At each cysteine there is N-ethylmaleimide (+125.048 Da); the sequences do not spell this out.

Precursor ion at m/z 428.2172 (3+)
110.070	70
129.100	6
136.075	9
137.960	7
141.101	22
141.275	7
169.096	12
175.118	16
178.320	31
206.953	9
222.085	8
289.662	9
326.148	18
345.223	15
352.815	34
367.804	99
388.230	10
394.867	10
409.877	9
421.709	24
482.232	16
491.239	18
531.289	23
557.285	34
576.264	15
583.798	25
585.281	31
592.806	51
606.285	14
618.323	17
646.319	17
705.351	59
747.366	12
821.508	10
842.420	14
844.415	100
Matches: {"LSTHPTDGEVAR": 0.99}
Mods: none; Calculated mass: 1281.6313 Da; Mass error: -1.2 ppm; Matched intensity: 38%; Measured neutral mass: 1281.630 Da
Labelled peaks:
844.415  y8
110.070  imm H
585.281  y11++
531.289  y5
491.239  y9++
326.148  int STH
646.319  y6
482.232  y9-H2O++
175.118  y1
345.223  y3
747.366  y7

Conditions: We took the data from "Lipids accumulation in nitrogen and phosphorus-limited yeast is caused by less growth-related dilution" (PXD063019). Species in the dataset: Yarrowia lipolytica and Rhodotorula toruloides. Recorded for this sample: strain: IFO0880; material: cells; method: label-free data-dependent acquisition, Orbitrap Fusion Lumos. The peptides result from digestion with trypsin. Note that fragmentation was by HCD.